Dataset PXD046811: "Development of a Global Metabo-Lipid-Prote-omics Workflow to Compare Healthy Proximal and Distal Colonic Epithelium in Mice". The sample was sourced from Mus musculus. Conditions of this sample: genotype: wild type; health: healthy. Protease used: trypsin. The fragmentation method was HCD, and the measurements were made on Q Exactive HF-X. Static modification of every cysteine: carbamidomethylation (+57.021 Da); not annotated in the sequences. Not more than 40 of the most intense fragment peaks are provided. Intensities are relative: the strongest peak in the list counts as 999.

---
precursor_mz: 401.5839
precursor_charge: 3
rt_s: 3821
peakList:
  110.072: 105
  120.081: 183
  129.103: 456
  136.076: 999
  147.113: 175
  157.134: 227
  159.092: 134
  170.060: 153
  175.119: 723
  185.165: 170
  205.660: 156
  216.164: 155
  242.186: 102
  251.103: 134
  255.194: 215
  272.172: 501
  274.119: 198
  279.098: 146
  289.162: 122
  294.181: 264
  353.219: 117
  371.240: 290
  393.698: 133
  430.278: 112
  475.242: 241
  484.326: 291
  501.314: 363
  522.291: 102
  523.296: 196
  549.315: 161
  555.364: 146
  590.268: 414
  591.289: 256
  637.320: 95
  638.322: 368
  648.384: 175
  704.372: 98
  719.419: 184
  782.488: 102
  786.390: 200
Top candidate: ALVHAGVALVPR
Posterior probability: 99%
Could also be: nothing close
PTMs: none; Molecular formula: C55H95N17O13; Precursor error: +0.3 ppm; Explained intensity: 31%; Bonds covered: 7 of 11; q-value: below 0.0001; Protein's organism: Mus musculus; Observed mass: 1201.730 Da
Labelled peaks: 175.119 y1, 272.172 y2, 371.240 y3, 484.326 y4, 555.364 y5, 782.488 y8, 549.315 b6, 648.384 b7, 719.419 b8, 157.134 a2, 110.072 immonium H